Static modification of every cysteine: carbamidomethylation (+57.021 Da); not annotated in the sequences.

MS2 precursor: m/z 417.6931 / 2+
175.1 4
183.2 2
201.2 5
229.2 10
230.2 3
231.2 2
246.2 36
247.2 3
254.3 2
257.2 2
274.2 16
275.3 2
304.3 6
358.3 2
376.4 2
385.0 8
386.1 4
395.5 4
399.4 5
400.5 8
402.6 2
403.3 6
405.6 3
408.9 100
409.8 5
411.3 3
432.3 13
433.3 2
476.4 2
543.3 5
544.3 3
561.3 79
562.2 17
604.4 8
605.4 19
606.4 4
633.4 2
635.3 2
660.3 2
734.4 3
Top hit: CLDDGVR (prob. 40%)
Measured neutral mass: 833.372 Da
Fragment matches:
408.9 prec-H2O^2
561.3 y5
246.2 a2
562.2 y5 isotope
274.2 y2 or b2
175.1 y1
257.2 y2-NH3
660.3 b6

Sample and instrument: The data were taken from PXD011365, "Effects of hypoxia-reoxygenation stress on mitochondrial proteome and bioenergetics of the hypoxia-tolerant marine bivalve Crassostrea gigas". Sample organism: Magallana gigas. Sample conditions: material: gill mitochondria; extract: phosphoprotein-enriched mitochondrial proteins. For digestion, trypsin was used. Expect fragment mass errors of up to 0.5 m/z.